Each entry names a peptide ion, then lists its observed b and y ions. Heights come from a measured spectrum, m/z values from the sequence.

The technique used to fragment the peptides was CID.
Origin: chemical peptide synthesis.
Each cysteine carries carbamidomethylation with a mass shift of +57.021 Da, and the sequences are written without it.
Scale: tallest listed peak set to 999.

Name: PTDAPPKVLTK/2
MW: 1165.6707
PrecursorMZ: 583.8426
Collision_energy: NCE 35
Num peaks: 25
199.108 69 b2
248.160 64 y2
314.135 283 b3
343.234 7 y6²⁺
354.190 11 b7²⁺
361.245 43 y3
385.172 327 b4
427.279 117 y8²⁺
460.266 76 b9²⁺
460.313 76 y4
482.225 88 b5
484.792 130 y9²⁺
510.790 18 b10²⁺
535.316 249 y10²⁺
579.277 1 b6
588.408 6 y5
685.461 95 y6
707.372 41 b7
782.513 999 y7
806.441 40 b8
853.551 295 y8
919.525 140 b9
968.578 330 y9
1020.572 141 b10
1069.625 66 y10

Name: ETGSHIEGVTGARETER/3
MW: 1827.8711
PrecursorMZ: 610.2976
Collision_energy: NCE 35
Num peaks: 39
175.119 57 y1
203.108 6 y3²⁺
231.098 22 b2
288.119 5 b3
304.162 13 y2
313.151 1 b6²⁺
345.680 10 y5²⁺
375.151 13 b4
377.672 1 b7²⁺
381.199 18 y6²⁺
405.209 92 y3
406.183 22 b8²⁺
409.709 86 y7²⁺
460.233 164 y8²⁺
509.767 51 y9²⁺
512.210 86 b5
538.278 623 y10²⁺
602.799 999 y11²⁺
625.294 57 b6
648.321 22 b13²⁺
659.341 954 y12²⁺
712.842 40 b14²⁺
727.871 654 y13²⁺
754.337 109 b7
761.390 8 y6
763.366 10 b15²⁺
771.387 125 y14²⁺
799.898 765 y15²⁺
811.358 11 b8
818.411 11 y7
827.887 230 b16²⁺
850.422 24 y16²⁺
910.427 14 b9
1011.474 6 b10
1018.528 2 y9
1068.496 1 b11
1075.549 6 y10
1139.533 1 b12
1424.676 2 b14

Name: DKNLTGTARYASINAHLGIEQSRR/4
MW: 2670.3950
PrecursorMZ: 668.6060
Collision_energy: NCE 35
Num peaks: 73
236.132 6 b4²⁺
244.129 97 b2
263.484 5 y6³⁺
273.659 21 y4²⁺
282.491 6 y7³⁺
315.166 6 b6²⁺
320.186 6 y8³⁺
331.220 6 y2
338.180 36 y5²⁺
358.172 76 b3
374.196 10 b10³⁺
389.551 8 y10³⁺
397.875 7 b11³⁺
401.209 6 b8²⁺
418.252 15 y3
423.233 32 y7²⁺
427.565 11 y11³⁺
464.581 13 b13³⁺
465.260 20 y12³⁺
471.256 90 b4
479.259 14 b9²⁺
479.775 43 y8²⁺
502.595 15 b14³⁺
517.950 21 y14³⁺
526.274 16 b15³⁺
546.311 41 y4
548.305 63 y9²⁺
572.304 83 b5
572.304 83 y15³⁺
583.823 69 y10²⁺
596.309 57 b11²⁺
609.655 27 b17³⁺
624.338 98 y16³⁺
629.325 54 b6
648.017 230 y17³⁺
675.353 13 y5
681.700 21 y18³⁺
696.367 30 b13²⁺
697.387 62 y12²⁺
730.373 50 b7
734.389 999 y20³⁺
740.903 200 y13²⁺
753.389 44 b14²⁺
776.421 126 y14²⁺
781.068 86 b22³⁺
788.437 30 y6
788.908 52 b15²⁺
801.410 35 b8
833.102 185 b23³⁺
845.459 76 y7
852.797 38 y23³⁺
857.437 144 b16²⁺
857.953 144 y15²⁺
913.979 15 b17²⁺
942.490 30 b18²⁺
957.511 6 b9
958.543 20 y8
971.522 9 y17²⁺
999.032 10 b19²⁺
1050.557 10 y19²⁺
1063.553 39 b20²⁺
1095.602 1 y9
1120.575 5 b10
1127.582 45 b21²⁺
1157.622 3 y21²⁺
1166.639 3 y10
1171.098 5 b22²⁺
1191.612 4 b11
1278.644 2 b12
1278.691 2 y23²⁺
1280.682 1 y11
1391.728 1 b13
1576.808 1 b15

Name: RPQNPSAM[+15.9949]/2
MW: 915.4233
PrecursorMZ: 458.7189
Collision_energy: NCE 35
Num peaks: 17
166.053 316 y1
237.090 225 y2
248.635 4 b4²⁺
254.161 126 b2
297.161 7 b5²⁺
324.122 20 y3
340.677 13 b6²⁺
376.196 37 b7²⁺
382.220 162 b3
421.175 586 y4
496.263 587 b4
535.218 128 y5
593.315 37 b5
663.277 80 y6
680.347 386 b6
751.385 999 b7
760.329 26 y7

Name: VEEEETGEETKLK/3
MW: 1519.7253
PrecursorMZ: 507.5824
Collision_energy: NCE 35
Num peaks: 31
147.113 1 y1
229.118 91 b2
245.173 2 y4²⁺
260.197 4 y2
309.695 2 y5²⁺
358.161 7 b3
374.216 1 y6²⁺
388.292 6 y3
402.727 13 y7²⁺
453.251 46 y8²⁺
487.203 6 b4
489.340 12 y4
517.772 12 y9²⁺
616.246 8 b5
618.382 14 y5
631.275 1 b11²⁺
646.814 999 y11²⁺
687.817 2 b12²⁺
711.336 217 y12²⁺
717.294 3 b6
747.425 4 y6
774.315 2 b7
804.446 10 y7
903.358 2 b8
905.494 7 y8
1032.400 1 b9
1034.536 4 y9
1133.448 1 b10
1163.579 1 y10
1261.543 1 b11
1292.622 1 y11

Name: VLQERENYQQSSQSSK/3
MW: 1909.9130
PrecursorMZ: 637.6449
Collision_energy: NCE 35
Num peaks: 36
213.160 67 b2
225.121 1 y4²⁺
234.145 17 y2
312.153 4 y6²⁺
321.177 37 y3
341.218 42 b3
376.183 14 y7²⁺
378.206 7 b6²⁺
435.227 36 b7²⁺
440.212 43 y8²⁺
449.235 21 y4
470.261 15 b4
516.759 114 b8²⁺
521.744 77 y9²⁺
536.267 107 y5
578.765 19 y10²⁺
580.788 302 b9²⁺
623.299 268 y6
626.362 213 b5
644.818 14 b10²⁺
688.334 83 b11²⁺
721.337 68 y12²⁺
751.358 331 y7
755.405 26 b6
785.858 253 y13²⁺
795.879 55 b13²⁺
849.888 999 y14²⁺
869.448 80 b7
879.417 107 y8
906.430 77 y15²⁺
1032.511 79 b8
1042.480 16 y9
1156.523 2 y10
1160.569 36 b9
1285.566 2 y11
1288.628 1 b10

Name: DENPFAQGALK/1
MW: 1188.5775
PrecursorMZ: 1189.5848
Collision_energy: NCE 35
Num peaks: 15
359.120 20 b3
388.255 135 y4
456.173 34 b4
516.314 171 y5
587.351 258 y6
603.241 29 b5
674.278 149 b6
734.420 42 y7
802.337 217 b7
831.472 999 y8
859.358 195 b8
930.395 704 b9
945.515 590 y9
1043.479 526 b10
1074.558 881 y10

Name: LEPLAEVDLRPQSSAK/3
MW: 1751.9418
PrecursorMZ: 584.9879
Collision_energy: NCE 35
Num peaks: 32
218.150 1 y2
243.134 999 b2
305.182 4 y3
309.166 1 y6²⁺
340.187 19 b3
387.217 15 y7²⁺
392.214 4 y4
443.759 799 y8²⁺
453.271 47 b4
501.272 36 y9²⁺
520.273 11 y5
524.308 42 b5
550.807 94 y10²⁺
568.819 67 b10²⁺
615.328 104 y11²⁺
617.325 47 y6
617.346 47 b11²⁺
650.846 390 y12²⁺
653.350 27 b6
681.375 10 b12²⁺
707.388 133 y13²⁺
724.891 7 b13²⁺
752.419 15 b7
768.407 12 b14²⁺
773.426 15 y7
803.925 5 b15²⁺
820.436 80 y15²⁺
867.446 59 b8
886.510 21 y8
980.530 2 b9
1001.537 1 y9
1136.631 3 b10

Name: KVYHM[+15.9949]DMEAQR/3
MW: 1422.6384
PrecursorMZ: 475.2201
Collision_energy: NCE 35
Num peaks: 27
175.119 92 y1
196.121 4 b3²⁺
228.171 30 b2
252.132 23 y4²⁺
264.650 44 b4²⁺
303.178 171 y2
317.652 21 y5²⁺
338.168 66 b5²⁺
374.215 236 y3
375.166 104 y6²⁺
391.234 35 b3
395.681 466 b6²⁺
448.684 999 y7²⁺
461.202 398 b7²⁺
503.257 358 y4
517.213 127 y8²⁺
525.723 107 b8²⁺
528.293 203 b4
598.745 340 y9²⁺
625.271 94 b10²⁺
634.298 307 y5
648.279 649 y10²⁺
675.328 16 b5
749.325 143 y6
790.355 13 b6
896.360 51 y7
921.396 9 b7